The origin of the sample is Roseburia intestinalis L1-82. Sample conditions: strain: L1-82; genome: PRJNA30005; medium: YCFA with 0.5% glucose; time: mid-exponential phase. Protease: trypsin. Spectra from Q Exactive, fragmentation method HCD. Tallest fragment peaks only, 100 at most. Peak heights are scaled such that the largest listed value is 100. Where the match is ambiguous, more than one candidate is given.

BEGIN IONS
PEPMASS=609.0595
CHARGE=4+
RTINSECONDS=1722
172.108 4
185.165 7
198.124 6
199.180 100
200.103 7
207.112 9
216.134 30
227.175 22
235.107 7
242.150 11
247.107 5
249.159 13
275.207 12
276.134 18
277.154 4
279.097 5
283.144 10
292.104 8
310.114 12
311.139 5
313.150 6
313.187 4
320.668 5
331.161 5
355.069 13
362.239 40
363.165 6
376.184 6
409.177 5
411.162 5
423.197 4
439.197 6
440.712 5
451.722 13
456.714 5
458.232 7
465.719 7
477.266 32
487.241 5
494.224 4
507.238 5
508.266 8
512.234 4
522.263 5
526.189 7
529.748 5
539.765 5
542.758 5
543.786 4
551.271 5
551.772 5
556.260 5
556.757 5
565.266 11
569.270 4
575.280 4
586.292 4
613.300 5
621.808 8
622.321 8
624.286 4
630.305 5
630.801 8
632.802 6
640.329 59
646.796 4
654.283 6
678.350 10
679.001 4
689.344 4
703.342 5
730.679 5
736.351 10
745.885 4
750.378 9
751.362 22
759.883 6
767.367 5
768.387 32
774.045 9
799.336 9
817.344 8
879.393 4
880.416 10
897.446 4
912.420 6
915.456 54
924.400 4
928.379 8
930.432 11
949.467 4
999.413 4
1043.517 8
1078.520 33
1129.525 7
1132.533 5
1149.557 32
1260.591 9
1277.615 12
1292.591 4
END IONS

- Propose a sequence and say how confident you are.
  IIGDHTDKYIQAYFQYDSKK [very strong, 99%]

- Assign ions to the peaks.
  - 275.207: y2
- 362.239: y3
- 477.266: y4
- 640.329: y5
- 320.668: y5++
- 768.387: y6
- 915.456: y7
- 458.232: y7++
- 1078.520: y8
- 539.765: y8++
- 1149.557: y9
- 575.280: y9++
- 1277.615: y10
- 949.467: y15++
- 679.001: y16+++
- 736.351: y18+++
- 774.045: y19+++
- 227.175: b2
- 1043.517: b9
- 522.263: b9++
- 678.350: b12++
- 759.883: b13++
- 897.446: b15++
- 622.321: y5-H2O
- 750.378: y6-H2O
- 751.362: y6-NH3
- 376.184: y6-NH3++
- 1132.533: y9-NH3
- 1260.591: y10-NH3
- 630.305: y10-H2O++
- 630.801: y10-NH3++
- 199.180: a2
- 172.108: QA-CO internal
- 198.124: SK-H2O internal
- 200.103: QA internal
- 207.112: AY-CO internal
- 216.134: SK internal
- 235.107: AY internal
- 242.150: IQ internal
- 249.159: YI-CO internal
- 276.134: FQ internal
- 277.154: YI internal
- 279.097: YD internal
- 283.144: YF-CO internal
- 310.114: GDH internal
- 311.139: YF internal
- 313.150: DSK-H2O internal
- 313.187: IQA internal
- 331.161: DSK internal
- 363.165: QAY internal
- 411.162: GDHT internal
- 423.197: IGDH internal
- 439.197: YFQ internal
- 494.224: YDSK internal

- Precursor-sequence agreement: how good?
  Error in ppm: +3.1 (calculated m/z 609.0576).